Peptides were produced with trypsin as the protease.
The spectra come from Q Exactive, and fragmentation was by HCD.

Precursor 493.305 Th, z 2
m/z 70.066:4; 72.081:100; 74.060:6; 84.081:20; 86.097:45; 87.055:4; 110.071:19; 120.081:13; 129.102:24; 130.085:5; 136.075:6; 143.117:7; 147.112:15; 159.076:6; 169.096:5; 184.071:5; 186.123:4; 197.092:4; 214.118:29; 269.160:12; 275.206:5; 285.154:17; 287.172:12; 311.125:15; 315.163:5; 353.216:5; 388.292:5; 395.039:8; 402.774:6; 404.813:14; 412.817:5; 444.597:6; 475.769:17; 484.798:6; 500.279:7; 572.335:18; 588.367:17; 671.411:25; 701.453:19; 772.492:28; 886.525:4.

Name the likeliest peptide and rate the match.
#1 VNALEALKK [0.99]

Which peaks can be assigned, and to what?
72.081,imm. V
86.097,imm. L/I
214.118,b2
772.492,y7
129.102,y1-H2O
84.081,imm. K-NH3
701.453,y6
588.367,y5
285.154,b3
147.112,y1
275.206,y2
130.085,y1-NH3
388.292,y3
886.525,y8
186.123,a2
87.055,imm. N
197.092,b2-NH3

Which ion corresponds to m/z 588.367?
m/z 588.367 = y5; the last 5 residues (EALKK), charge 1+.